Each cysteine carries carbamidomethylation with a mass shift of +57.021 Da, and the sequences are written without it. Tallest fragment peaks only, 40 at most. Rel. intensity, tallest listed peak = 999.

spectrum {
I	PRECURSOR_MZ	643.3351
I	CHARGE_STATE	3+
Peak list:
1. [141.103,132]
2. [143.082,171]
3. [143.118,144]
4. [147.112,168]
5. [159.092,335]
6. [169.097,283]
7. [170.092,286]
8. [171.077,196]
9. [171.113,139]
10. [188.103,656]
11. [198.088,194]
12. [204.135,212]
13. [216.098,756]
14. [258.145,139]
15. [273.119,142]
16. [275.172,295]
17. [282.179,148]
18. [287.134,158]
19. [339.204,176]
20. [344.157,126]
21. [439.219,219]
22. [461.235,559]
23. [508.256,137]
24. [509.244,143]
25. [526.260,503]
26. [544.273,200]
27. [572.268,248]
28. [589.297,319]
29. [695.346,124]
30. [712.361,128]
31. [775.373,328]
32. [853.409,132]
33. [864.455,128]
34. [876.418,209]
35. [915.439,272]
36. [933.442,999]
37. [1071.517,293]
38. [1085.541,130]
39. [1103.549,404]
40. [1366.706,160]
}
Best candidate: NTGASIPAIGLGTWQGEAGK
Estimated probability: 0.99
Modified residues: none | Molecular formula: C84H134N24O28 | Calculated mass: 1926.9799 Da | Error: +1.8 ppm | Explained intensity: 82% | Protein: NADP-dependent oxidoreductase domain-containing protein (BJF96_g9469, A0A2J8DSQ4) | Taxon: Verticillium dahliae | Precursor neutral mass: 1926.983 Da
Peak identities: internal PA-28 at 141.103 | internal IG-28 at 143.118 | y1 at 147.112 | Imm-W at 159.092 | internal PA at 169.097 | internal IG at 171.113 | a2 at 188.103 | b2-18 at 198.088 | y2 at 204.135 | b2 at 216.098 | y3-17 at 258.145 | b3 at 273.119 | y3 at 275.172 | internal IPA at 282.179 | internal PAIG at 339.204 | b4 at 344.157 | y5 at 461.235 | b6-18 at 526.260 | b6 at 544.273 | y6-17 at 572.268 | y6 at 589.297 | b8 at 712.361 | y7 at 775.373 | b10-18 at 864.455 | y8 at 876.418 | y9-18 at 915.439 | y9 at 933.442 | y11-18 at 1085.541 | y11 at 1103.549 | y14-18 at 1366.706

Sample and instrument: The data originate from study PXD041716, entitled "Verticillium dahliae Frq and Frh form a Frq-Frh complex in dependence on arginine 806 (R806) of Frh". The sample was obtained from Verticillium dahliae JR2. Sample details: strain: JR2; material: mycelium; medium: simulated xylem medium; time: 2 days; extract: GFP pull-down eluate. Protease for the digest: trypsin. The mass spectrometer used for acquisition was Q Exactive HF. Fragment m/z values are singly charged equivalents where a charge could be assigned, and as recorded otherwise.